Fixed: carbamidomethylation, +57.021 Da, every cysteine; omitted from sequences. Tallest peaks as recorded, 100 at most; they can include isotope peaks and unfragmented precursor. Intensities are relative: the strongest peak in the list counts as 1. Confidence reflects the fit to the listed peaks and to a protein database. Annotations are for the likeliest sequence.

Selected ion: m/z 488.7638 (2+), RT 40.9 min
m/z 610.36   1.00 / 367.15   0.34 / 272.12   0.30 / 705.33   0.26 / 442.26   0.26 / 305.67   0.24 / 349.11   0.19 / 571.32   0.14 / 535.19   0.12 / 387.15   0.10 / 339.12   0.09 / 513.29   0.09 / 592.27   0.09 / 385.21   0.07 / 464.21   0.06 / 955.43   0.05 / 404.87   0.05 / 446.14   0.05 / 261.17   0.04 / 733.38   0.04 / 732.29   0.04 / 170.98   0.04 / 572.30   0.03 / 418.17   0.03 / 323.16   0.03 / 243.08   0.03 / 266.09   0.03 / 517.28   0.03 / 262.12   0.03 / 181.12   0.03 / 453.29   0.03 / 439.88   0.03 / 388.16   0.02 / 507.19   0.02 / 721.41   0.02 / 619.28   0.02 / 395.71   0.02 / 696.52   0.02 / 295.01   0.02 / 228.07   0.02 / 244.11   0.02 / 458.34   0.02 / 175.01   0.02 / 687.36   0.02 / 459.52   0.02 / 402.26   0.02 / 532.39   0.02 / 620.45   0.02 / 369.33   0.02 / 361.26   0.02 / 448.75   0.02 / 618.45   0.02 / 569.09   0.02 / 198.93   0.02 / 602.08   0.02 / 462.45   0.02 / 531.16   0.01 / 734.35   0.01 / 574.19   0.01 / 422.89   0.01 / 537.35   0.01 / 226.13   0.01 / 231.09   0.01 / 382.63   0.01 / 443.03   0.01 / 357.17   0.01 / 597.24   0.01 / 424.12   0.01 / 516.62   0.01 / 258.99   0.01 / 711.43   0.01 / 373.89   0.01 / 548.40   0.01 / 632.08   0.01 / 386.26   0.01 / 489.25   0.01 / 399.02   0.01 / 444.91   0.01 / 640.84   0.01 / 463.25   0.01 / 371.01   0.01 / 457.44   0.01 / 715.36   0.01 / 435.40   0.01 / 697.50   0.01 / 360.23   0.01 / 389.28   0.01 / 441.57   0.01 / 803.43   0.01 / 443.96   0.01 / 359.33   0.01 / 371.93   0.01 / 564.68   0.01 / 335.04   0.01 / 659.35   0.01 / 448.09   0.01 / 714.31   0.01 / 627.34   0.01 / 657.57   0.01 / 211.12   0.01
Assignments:
mz,ion
272.12,y2
385.21,y3
442.26,y4
513.29,y5
610.36,y6
305.67,y6^2
404.87,y8^2
266.09,b3
367.15,b4
464.21,b5
535.19,b6
592.27,b7
705.33,b8
349.11,b4-18
446.14,b5-18
517.28,b6-18
339.12,a4
507.19,a6
386.26,y3 M+1
Peptide call: [Gln->pyro-Glu]-QGPTPAGLPR
Conf.: firm
Calculated monoisotopic mass: 975.5138 Da
Observed mass: 975.513 Da

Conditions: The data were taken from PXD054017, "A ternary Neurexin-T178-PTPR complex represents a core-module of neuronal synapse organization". Organisms in this study: Mus musculus and Rattus norvegicus. Proteins were cut into peptides with trypsin. Fragment m/z values are accurate only to about 0.5.